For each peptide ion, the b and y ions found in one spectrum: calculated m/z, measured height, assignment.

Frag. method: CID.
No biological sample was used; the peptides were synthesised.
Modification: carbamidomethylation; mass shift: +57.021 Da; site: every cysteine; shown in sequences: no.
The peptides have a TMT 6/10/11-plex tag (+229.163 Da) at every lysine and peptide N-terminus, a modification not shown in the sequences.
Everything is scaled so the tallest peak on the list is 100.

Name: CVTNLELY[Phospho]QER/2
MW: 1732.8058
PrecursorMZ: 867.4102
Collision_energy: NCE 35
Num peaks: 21
304.162 5 y2
390.201 44 b1
432.220 6 y3
459.192 2 y6^2
489.269 53 b2
572.755 18 y8^2
590.317 26 b3
623.279 4 y9^2
675.250 37 y4
704.360 35 b4
788.334 100 y5
917.376 5 y6
946.487 81 b6
1030.460 31 y7
1059.571 51 b7
1144.503 22 y8
1245.551 55 y9
1302.600 16 b8
1344.620 28 y10
1430.659 8 b9
1559.701 39 b10

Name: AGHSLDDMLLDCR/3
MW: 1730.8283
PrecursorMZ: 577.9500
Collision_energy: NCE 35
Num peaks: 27
248.147 6 b3^2
291.664 13 b4^2
301.207 1 b1
335.150 41 y2
348.206 4 b5^2
358.229 4 b2
405.719 21 b6^2
450.177 15 y3
463.232 100 b7^2
495.288 10 b3
519.223 6 y8^2
528.753 48 b8^2
563.261 34 y4
585.295 17 b9^2
619.281 1 y10^2
641.837 9 b10^2
676.345 22 y5
695.404 1 b5
699.350 47 b11^2
779.366 1 b12^2
807.385 12 y6
810.431 1 b6
922.412 7 y7
925.458 2 b7
1037.439 11 y8
1056.498 2 b8
1150.523 1 y9

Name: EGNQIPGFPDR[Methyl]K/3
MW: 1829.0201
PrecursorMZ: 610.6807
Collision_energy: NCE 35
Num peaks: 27
188.642 1 y1^2
273.700 43 y2^2
331.213 7 y3^2
359.213 13 b1
376.276 19 y1
379.740 6 y4^2
416.234 7 b2
453.274 2 y5^2
481.785 3 y6^2
530.277 100 b3
546.393 10 y2
586.853 15 y8^2
650.882 3 y9^2
658.336 64 b4
661.419 1 y3
707.904 4 y10^2
727.883 16 b11^2
736.415 48 y11^2
758.472 10 y4
771.420 65 b5
905.541 4 y5
925.494 6 b7
962.562 3 y6
1059.615 41 y7
1072.562 11 b8
1172.699 1 y8
1284.642 11 b10

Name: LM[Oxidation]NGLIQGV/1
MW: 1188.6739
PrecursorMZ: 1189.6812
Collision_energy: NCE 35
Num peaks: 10
343.254 2 b1
490.290 5 b2
604.333 8 b3
661.354 10 b4
700.399 1 y7
774.438 60 b5
847.434 4 y8
887.522 100 b6
1015.581 97 b7
1072.602 27 b8

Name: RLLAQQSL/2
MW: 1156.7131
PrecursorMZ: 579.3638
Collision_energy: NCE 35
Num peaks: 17
219.134 5 y2
342.242 5 b4^2
347.193 4 y3
386.271 8 b1
406.271 14 b5^2
470.301 51 b6^2
475.251 2 y4
499.355 23 b2
513.817 100 b7^2
546.288 2 y5
612.439 11 b3
659.372 1 y6
683.477 12 b4
772.456 2 y7
811.535 17 b5
939.594 9 b6
1026.626 1 b7

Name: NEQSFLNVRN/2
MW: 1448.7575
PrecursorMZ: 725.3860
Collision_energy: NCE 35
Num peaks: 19
289.162 4 y2
344.213 15 b1
381.716 1 y6^2
388.230 6 y3
473.256 26 b2
489.262 3 y8^2
502.273 10 y4
601.314 25 b3
615.357 14 y5
659.359 100 b9^2
688.346 21 b4
762.426 7 y6
835.415 29 b5
849.458 13 y7
948.499 24 b6
977.516 22 y8
1062.542 23 b7
1106.559 11 y9
1161.610 13 b8

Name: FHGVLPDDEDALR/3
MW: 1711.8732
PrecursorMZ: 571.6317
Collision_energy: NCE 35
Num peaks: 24
257.652 5 b2^2
286.163 21 b3^2
335.697 64 b4^2
359.240 5 y3
377.239 4 b1
392.239 67 b5^2
440.766 2 b6^2
465.712 100 y8^2
474.267 3 y4
498.279 6 b7^2
514.298 7 b2
522.254 41 y9^2
555.793 7 b8^2
603.310 4 y5
620.314 2 b9^2
670.387 36 b4
677.827 4 b10^2
713.346 2 b11^2
718.337 7 y6
769.888 2 b12^2
783.471 54 b5
833.364 6 y7
930.416 83 y8
1043.500 6 y9

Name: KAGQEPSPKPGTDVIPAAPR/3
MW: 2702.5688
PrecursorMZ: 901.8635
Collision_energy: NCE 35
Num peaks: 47
312.695 1 y6^2
343.209 2 y3
358.247 1 b3^2
414.246 2 y4
422.276 2 b4^2
486.798 10 b5^2
511.299 21 y5
535.324 4 b6^2
547.304 2 y11^2
578.840 7 b7^2
587.428 21 b1
624.383 6 y6
627.366 4 b8^2
658.465 6 b2
715.487 6 b3
723.451 58 y7
725.933 5 y12^2
774.459 70 y13^2
805.995 73 b9^2
817.975 6 y14^2
838.478 19 y8
843.545 24 b4
854.522 4 b10^2
866.501 100 y15^2
883.032 28 b11^2
931.023 3 y16^2
933.556 4 b12^2
939.526 3 y9
972.588 67 b5
991.070 93 b13^2
996.547 4 y10
1023.563 7 y18^2
1040.604 21 b14^2
1059.081 10 y19^2
1069.641 3 b6
1093.600 85 y11
1097.146 47 b15^2
1145.672 1 b16^2
1156.673 21 b7
1181.191 8 b17^2
1216.709 16 b18^2
1253.725 3 b8
1265.236 17 b19^2
1450.858 2 y12
1547.911 3 y13
1610.983 2 b9
1731.995 4 y15

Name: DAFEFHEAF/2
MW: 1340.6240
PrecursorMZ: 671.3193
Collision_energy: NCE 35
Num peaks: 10
345.197 1 b1
488.740 28 b6^2
503.225 3 y4
553.261 90 b7^2
563.303 2 b3
588.780 100 b8^2
650.293 7 y5
692.345 14 b4
839.414 20 b5
976.473 5 b6

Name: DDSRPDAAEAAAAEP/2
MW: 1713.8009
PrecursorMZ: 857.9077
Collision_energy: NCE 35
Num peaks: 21
316.150 1 y3
345.197 2 b1
458.225 2 y5
460.224 7 b2
593.781 3 b9^2
628.299 2 y13^2
629.299 2 b10^2
658.304 7 y7
664.818 7 b11^2
685.813 13 y14^2
700.336 22 b12^2
703.357 3 b4
729.341 4 y8
735.855 22 b13^2
800.410 100 b5
915.437 6 b6
1012.458 1 y11
1255.591 8 y13
1257.591 2 b10
1370.618 2 y14
1470.702 1 b13

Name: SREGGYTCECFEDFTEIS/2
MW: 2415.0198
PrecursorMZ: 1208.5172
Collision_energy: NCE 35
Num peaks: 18
602.346 2 b3
635.290 2 b9^2
715.306 3 b10^2
716.389 2 b5
788.840 2 b11^2
853.361 11 b12^2
879.452 3 b6
910.875 89 b13^2
980.500 2 b7
984.409 14 b14^2
1034.932 15 b15^2
1099.454 100 b16^2
1147.461 4 y9
1155.996 50 b17^2
1269.573 5 b9
1576.672 2 b11
1705.715 2 b12
1820.742 3 b13